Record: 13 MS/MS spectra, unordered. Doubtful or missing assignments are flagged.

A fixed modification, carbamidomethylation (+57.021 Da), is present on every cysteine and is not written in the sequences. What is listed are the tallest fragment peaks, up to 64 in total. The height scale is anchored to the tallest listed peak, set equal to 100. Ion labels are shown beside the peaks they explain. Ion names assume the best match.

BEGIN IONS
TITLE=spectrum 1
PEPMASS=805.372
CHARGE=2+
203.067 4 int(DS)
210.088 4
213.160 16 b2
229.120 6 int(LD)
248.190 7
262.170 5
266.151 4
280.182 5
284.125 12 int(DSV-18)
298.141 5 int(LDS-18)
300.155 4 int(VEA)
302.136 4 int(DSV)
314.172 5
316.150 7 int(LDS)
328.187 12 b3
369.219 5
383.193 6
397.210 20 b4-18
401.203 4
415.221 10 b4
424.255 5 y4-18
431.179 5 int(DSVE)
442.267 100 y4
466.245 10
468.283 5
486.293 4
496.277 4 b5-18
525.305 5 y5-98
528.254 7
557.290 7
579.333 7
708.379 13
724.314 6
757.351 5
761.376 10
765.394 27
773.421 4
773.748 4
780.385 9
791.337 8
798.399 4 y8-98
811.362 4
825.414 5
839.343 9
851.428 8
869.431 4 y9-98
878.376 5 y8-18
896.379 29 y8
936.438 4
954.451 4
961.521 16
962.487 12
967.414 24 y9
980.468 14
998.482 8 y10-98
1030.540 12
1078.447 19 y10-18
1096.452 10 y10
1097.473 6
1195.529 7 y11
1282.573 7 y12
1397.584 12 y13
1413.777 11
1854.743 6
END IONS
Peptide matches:
- VLDSVEAGDTT(ph)PPTK (prob. 0.95)
Matched intensity: 55%; Observed mass: 1608.729 Da

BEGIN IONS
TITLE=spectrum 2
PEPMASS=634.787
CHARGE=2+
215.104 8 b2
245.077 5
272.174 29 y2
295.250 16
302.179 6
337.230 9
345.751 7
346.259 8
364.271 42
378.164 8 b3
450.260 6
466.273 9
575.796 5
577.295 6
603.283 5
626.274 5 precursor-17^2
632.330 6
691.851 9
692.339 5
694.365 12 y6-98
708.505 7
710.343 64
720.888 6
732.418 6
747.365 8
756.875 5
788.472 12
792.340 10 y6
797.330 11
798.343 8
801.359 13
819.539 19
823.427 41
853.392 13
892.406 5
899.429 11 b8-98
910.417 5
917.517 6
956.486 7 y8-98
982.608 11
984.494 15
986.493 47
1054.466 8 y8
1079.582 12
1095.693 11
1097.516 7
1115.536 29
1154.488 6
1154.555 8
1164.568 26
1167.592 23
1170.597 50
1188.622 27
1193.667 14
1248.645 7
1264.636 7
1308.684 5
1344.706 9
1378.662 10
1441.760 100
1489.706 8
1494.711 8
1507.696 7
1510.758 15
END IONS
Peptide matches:
- DVYVTTHT(ph)PR (prob. 0.45)
- DVYVT(ph)THTPR (prob. 0.25)
- DVYVTT(ph)HTPR (prob. 0.15)
Observed mass: 1267.559 Da

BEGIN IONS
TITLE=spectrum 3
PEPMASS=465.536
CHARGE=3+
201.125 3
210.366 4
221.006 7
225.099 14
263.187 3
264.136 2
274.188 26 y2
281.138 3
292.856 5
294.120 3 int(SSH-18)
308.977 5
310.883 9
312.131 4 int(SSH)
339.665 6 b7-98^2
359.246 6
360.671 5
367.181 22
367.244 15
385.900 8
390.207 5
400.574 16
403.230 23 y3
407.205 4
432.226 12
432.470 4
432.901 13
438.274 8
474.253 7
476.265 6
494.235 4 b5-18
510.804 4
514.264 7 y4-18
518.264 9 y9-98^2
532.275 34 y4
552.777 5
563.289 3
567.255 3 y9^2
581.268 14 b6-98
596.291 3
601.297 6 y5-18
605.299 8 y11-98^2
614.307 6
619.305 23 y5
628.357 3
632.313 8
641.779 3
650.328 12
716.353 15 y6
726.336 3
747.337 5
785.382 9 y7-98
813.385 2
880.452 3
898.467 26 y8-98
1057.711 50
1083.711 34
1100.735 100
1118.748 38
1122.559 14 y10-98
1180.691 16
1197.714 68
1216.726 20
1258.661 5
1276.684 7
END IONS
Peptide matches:
- SSSHLS(ph)PSEEVR (prob. 0.99)
Matched intensity: 28%; Observed mass: 1393.586 Da

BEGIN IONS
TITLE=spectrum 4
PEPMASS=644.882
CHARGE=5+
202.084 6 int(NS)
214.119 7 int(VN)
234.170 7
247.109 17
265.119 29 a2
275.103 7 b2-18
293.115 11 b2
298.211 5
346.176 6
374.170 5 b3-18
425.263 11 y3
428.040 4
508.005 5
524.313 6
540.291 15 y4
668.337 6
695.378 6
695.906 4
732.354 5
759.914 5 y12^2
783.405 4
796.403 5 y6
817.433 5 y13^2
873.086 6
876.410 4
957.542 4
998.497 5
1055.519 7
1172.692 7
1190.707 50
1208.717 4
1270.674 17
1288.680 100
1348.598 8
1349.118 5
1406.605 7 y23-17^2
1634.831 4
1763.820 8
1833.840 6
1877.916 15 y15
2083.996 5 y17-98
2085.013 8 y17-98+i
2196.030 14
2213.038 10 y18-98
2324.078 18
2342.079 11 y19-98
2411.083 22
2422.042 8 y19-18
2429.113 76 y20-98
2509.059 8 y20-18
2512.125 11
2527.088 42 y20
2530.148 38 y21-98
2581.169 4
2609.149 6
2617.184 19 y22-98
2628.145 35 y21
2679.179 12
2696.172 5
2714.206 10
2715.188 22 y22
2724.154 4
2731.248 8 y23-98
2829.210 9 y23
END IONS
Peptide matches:
- EYVNSTSEES(ph)HDEDEIRPVQQQDLHR (prob. 0.50)
- EYVNSTS(ph)EESHDEDEIRPVQQQDLHR (prob. 0.45)
Observed mass: 3219.374 Da

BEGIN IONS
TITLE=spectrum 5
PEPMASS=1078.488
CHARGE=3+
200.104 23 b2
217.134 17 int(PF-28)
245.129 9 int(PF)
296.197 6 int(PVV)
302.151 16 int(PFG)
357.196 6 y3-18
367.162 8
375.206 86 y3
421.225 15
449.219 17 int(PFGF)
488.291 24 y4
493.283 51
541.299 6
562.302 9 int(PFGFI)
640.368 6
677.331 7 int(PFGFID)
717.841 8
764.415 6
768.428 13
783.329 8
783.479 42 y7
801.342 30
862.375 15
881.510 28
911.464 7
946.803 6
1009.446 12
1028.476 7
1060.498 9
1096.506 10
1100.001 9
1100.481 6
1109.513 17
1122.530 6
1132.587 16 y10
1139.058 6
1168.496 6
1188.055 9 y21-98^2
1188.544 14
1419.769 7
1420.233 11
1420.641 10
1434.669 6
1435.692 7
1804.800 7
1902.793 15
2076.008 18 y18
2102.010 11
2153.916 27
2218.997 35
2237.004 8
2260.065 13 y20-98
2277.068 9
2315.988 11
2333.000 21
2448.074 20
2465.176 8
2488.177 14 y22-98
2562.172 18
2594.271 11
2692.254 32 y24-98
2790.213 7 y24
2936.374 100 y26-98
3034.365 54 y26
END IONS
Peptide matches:
- AQPFGFIDS(ph)DTDAEEERIPAT(ph)PVVIPMK (prob. 0.60)
- AQPFGFIDSDT(ph)DAEEERIPAT(ph)PVVIPMK (prob. 0.25)
Observed mass: 3232.442 Da

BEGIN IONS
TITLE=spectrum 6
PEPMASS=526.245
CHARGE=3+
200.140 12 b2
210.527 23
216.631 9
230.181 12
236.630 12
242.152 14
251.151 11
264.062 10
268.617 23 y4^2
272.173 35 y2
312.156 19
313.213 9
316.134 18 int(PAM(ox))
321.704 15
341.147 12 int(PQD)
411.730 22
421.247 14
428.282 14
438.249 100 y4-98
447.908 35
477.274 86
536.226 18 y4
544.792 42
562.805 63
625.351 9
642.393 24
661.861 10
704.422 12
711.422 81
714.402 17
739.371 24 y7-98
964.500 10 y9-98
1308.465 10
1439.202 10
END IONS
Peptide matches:
- AKPAM(ox)PQDSVPS(ph)PR (prob. 0.90)
Matched intensity: 30%; Observed mass: 1575.713 Da

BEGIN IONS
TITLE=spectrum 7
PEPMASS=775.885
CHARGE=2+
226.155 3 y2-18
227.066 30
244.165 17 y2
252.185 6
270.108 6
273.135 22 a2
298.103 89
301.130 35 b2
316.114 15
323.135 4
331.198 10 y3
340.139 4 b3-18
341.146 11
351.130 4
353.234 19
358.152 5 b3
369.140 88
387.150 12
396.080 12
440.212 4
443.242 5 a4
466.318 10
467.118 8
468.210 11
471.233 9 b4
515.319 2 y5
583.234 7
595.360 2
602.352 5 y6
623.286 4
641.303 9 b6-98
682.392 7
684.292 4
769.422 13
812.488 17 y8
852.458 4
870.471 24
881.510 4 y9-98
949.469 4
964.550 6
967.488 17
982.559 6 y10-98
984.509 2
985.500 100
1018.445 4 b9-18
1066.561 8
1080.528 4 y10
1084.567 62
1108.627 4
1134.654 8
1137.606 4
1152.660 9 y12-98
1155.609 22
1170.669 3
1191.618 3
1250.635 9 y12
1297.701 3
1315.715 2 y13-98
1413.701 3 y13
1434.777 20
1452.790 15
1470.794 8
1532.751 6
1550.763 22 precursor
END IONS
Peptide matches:
- HYGITS(ph)PISLASPK (prob. 0.55)
- HYGIT(ph)SPISLASPK (prob. 0.45)
Observed mass: 1549.755 Da

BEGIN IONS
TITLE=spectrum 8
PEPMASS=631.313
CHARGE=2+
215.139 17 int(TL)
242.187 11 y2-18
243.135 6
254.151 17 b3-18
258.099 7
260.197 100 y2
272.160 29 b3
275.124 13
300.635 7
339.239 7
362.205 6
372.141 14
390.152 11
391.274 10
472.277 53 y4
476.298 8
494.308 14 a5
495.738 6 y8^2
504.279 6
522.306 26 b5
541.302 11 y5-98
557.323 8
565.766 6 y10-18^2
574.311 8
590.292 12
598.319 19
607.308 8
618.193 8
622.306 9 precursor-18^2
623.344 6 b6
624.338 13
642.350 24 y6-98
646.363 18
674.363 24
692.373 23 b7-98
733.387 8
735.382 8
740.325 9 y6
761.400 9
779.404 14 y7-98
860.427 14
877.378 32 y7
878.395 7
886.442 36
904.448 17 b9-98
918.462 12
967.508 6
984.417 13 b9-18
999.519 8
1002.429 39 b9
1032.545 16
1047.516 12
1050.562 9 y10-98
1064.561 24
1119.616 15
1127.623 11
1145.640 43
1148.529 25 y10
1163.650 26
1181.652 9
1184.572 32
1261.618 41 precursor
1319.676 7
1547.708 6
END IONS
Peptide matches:
- IGTLHTS(ph)PDLK (prob. 0.98)
Matched intensity: 51%; Observed mass: 1260.611 Da

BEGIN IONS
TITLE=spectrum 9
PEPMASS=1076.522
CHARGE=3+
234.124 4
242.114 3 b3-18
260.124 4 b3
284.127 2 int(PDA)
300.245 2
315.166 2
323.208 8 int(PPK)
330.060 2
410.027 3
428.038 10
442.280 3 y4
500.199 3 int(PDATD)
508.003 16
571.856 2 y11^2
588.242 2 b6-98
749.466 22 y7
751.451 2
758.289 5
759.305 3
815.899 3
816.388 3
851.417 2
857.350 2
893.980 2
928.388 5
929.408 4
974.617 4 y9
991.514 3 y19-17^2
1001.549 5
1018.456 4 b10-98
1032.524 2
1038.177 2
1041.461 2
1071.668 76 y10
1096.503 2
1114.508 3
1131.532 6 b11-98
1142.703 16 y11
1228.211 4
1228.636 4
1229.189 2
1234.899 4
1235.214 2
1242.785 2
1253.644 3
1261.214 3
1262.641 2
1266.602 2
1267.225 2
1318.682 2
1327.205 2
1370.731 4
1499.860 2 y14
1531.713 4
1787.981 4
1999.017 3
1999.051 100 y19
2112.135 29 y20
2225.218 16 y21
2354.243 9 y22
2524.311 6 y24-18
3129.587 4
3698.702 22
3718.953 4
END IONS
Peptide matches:
- TTGMS(ph)QSTELLPDATDEEVAPPKPPLPGIR (prob. 0.35)
- TTGMSQS(ph)TELLPDATDEEVAPPKPPLPGIR (prob. 0.35)
- TTGMSQST(ph)ELLPDATDEEVAPPKPPLPGIR (prob. 0.15)
- something unlisted (prob. 0.15)
Observed mass: 3226.544 Da

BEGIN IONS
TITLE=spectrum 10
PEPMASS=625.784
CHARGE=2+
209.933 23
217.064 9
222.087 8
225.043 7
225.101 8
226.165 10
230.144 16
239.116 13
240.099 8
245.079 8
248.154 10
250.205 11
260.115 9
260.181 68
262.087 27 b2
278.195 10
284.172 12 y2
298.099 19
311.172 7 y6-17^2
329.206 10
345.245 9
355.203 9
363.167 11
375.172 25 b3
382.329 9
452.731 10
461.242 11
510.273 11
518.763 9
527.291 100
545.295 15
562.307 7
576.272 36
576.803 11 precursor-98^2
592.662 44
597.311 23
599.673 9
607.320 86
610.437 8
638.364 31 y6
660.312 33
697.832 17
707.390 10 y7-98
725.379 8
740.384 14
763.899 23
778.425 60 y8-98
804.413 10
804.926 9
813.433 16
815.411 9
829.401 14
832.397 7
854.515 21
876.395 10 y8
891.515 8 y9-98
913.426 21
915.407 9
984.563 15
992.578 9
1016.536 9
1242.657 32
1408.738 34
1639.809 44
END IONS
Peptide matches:
- M(ox)NIAS(ph)PGTVHK (prob. 0.99)
Matched intensity: 17%; Observed mass: 1249.553 Da

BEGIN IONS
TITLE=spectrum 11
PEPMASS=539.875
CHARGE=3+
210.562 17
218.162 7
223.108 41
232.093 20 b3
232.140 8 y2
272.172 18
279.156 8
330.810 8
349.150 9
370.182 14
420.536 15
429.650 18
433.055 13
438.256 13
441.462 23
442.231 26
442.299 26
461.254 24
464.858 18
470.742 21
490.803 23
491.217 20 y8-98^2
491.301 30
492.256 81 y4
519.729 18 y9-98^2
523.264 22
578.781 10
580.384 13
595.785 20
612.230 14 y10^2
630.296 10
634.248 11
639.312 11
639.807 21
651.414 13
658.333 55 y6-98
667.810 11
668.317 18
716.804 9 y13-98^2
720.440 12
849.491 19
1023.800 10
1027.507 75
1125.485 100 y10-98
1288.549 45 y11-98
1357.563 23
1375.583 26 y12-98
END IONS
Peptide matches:
- SGSYSGRS(ph)PS(ph)PYGR (prob. 0.99)
Matched intensity: 37%; Observed mass: 1616.603 Da

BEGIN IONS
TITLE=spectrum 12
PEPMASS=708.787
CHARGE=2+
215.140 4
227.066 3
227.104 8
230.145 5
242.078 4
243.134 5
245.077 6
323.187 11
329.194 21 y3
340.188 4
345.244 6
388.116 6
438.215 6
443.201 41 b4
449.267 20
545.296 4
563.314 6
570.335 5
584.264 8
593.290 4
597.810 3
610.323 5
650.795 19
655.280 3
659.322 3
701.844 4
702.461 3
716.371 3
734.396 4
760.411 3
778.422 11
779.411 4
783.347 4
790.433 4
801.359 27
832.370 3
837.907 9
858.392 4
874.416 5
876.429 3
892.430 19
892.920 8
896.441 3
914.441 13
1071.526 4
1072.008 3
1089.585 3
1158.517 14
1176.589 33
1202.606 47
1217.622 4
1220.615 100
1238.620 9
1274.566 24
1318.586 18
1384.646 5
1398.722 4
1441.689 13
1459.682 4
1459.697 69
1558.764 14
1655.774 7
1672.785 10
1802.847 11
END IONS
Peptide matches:
- RGNDPLTS(ph)S(ph)PGR (prob. 0.25)
- RGNDPLT(ph)SS(ph)PGR (prob. 0.25)
- RGNDPLT(ph)S(ph)SPGR (prob. 0.10)
- something unlisted (prob. 0.40)
Observed mass: 1415.559 Da

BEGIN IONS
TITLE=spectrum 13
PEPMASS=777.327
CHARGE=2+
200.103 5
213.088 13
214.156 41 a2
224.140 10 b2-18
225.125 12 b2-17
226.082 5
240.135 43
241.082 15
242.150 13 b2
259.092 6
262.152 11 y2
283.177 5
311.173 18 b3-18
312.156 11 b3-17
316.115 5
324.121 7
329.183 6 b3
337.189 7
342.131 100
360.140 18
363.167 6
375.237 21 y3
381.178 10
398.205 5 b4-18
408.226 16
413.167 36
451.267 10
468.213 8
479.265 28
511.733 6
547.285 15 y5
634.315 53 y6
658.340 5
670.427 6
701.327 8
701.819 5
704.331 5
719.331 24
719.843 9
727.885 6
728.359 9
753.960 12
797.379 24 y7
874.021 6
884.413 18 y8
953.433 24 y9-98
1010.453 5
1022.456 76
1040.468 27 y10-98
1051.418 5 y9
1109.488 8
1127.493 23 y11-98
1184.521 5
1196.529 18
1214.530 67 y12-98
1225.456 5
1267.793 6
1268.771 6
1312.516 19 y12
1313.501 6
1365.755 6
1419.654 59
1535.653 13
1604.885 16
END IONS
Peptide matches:
- QLSSSS(ph)SYSGDISR (prob. 0.98)
Matched intensity: 39%; Observed mass: 1552.639 Da

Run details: Derived from Homo sapiens. Digestion: trypsin. Data acquired on Q Exactive HF-X. Multiply charged fragments may be listed at their singly charged m/z, since the data were charge-deconvoluted.